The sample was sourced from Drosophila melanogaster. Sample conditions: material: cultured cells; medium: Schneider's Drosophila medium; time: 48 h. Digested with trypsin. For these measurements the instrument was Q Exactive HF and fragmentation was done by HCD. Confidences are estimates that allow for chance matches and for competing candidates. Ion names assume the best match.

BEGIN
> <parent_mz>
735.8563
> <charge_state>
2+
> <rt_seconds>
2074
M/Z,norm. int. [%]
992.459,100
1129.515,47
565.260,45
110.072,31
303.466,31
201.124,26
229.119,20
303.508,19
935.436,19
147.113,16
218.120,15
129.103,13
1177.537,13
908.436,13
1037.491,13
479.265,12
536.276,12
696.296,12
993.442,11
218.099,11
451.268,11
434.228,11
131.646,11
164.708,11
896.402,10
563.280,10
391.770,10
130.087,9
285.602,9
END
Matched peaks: 147.113 (y(1)), 434.228 (y(4)), 935.436 (y(9)), 992.459 (y(10)), 1129.515 (y(11)), 565.260 (y(11)²⁺), 229.119 (b(2)), 479.265 (b(4)), 536.276 (b(5)), 908.436 (b(9)), 1037.491 (b(10)), 129.103 (y(1)-H2O), 130.087 (y(1)-NH3), 1177.537 (b(12)-H2O), 201.124 (a(2)), 451.268 (a(4)), 110.072 (H immonium)
Putative peptide: N[+0.9840]IIHGSDAVESAEK
ID confidence: 0.98
Also possible: none found
Modifications: deamidation on N1
Elemental formula: C61H99N17O25
Precursor mass error: -1.2 ppm
Cleavages seen: 7 of 13
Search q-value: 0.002